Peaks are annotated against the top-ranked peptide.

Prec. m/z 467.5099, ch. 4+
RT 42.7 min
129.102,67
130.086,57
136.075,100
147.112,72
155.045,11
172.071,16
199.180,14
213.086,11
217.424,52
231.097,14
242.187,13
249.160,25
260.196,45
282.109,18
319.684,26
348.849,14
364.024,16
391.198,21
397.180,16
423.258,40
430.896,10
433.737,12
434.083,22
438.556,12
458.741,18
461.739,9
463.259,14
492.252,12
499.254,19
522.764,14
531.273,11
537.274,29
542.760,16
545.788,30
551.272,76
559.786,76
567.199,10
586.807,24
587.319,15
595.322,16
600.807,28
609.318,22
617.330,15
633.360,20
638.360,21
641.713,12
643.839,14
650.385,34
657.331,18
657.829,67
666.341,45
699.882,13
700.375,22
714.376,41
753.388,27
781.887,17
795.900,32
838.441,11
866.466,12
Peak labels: {"y1 +K": 147.112, "y2 +I": 260.196, "y3 +Y": 423.258, "y5 +NL": 650.385, "b8++": 531.273, "b9++ +G": 559.786, "b10++ +V": 609.318, "b11++ +N": 666.341, "y1-H2O": 129.102, "y1-NH3": 130.086, "y2-H2O": 242.187, "y5-NH3": 633.360, "b3-NH3": 397.180, "b6-NH3": 753.388, "b8-NH3++": 522.764, "b9-NH3++": 551.272, "b10-NH3++": 600.807, "b11-H2O++": 657.331, "b11-NH3++": 657.829, "b12-NH3++": 714.376, "b13-NH3++": 795.900, "internal NLY": 391.198, "imm. Y": 136.075}
ID: QERISRYQGVNLYIK
Probability: 0.99
Next best: none
PTMs: none
Calculated monoisotopic mass: 1866.0112 Da
Protein: Polyadenylate-binding protein (Pabpc4, Q6PHQ9)
Taxon: Mus musculus

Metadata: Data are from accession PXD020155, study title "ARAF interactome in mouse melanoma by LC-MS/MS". Taxon: Mus musculus. NP40 lysis; anti-ARAF immunoprecipitation with protein-A magnetic beads; on-bead trypsin/LysC digestion; C18 StageTip desalting; nanoLC on a 50 cm C18 column; Q Exactive HF-X, data-dependent top-20 HCD, label-free. The sample: strain: NRAS-mutated mouse melanoma cells; material: cultured melanoma cells; medium: HAM F-12 with 10% fetal bovine serum; extract: anti-ARAF immunoprecipitation, on-bead tryptic digest. Protein digestion was performed with trypsin. Note that the data were acquired on Q Exactive HF-X with HCD fragmentation.